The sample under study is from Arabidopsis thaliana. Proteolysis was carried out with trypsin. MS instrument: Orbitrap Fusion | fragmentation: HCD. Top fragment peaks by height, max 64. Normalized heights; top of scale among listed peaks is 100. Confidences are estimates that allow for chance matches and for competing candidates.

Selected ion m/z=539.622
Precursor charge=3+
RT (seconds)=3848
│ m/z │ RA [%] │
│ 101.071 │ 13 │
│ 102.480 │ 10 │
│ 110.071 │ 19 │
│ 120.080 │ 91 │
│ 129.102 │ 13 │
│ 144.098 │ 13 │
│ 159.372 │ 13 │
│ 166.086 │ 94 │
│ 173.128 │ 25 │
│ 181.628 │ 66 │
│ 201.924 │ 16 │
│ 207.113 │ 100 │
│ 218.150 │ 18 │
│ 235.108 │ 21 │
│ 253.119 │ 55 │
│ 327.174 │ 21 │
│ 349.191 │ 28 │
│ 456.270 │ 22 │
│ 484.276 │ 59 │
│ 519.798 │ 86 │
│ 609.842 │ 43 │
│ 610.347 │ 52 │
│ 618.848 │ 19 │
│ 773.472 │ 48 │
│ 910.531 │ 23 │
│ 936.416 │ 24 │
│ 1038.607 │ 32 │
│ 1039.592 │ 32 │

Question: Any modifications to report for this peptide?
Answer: None to report.

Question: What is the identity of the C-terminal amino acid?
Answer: F, phenylalanine.

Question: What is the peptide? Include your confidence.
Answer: RGTIVFVHGAPTQSF (0.99)

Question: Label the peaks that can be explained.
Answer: {"y(1)": 166.09, "y(2)": 253.12, "b(7)": 773.47, "b(8)": 910.53, "b(9) 2+": 484.28, "b(10) 2+": 519.80, "b(12) 2+": 618.85, "y(2)-H2O": 235.11, "b(12)-H2O 2+": 609.84, "imm(Q)": 101.07, "imm(H)": 110.07, "imm(F)": 120.08, "b(12)-H2O 2+ M+1": 610.35}

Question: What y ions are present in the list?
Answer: y1 and y2.

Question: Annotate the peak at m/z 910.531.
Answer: The peak at m/z 910.531 belongs to b(8), i.e. the first 8 residues (RGTIVFVH), charge 1+.

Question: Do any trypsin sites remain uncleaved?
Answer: Total missed: 1 (after R1).